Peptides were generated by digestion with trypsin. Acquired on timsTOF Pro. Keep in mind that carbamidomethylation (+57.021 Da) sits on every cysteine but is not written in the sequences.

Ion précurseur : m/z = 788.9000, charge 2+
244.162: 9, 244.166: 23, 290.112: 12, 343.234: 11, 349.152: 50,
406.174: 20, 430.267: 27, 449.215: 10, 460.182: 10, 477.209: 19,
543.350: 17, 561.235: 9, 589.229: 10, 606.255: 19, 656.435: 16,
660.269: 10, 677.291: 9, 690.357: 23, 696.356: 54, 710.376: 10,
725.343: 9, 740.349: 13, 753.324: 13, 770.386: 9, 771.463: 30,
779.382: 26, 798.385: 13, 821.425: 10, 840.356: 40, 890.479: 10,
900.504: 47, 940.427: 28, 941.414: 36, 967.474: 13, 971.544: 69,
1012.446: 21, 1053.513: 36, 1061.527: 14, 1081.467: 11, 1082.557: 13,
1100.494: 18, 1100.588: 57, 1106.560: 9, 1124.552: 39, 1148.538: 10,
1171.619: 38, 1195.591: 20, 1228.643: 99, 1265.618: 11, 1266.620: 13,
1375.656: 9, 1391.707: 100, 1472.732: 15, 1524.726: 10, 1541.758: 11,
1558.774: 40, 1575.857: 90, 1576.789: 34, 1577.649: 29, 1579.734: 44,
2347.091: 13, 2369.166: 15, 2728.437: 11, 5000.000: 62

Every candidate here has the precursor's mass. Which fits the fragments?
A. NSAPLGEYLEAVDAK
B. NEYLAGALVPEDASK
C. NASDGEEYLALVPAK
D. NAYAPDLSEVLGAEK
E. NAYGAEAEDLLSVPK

NAYGAEAEDLLSVPK, option E.

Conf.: confident, 99%
Interpreted peaks: y2 244.166, y3 343.234, b3 349.152, b4 406.174, y4 430.267, a5 449.215, b5-17 460.182, b5 477.209, y5 543.350, b6-17 589.229, b6 606.255, y6 656.435, b7-17 660.269, b7 677.291, y13^2 696.356, y7 771.463, y8 900.504, y9 971.544, y10 1100.588, y11 1171.619, y12 1228.643, y13 1391.707, parent 1576.789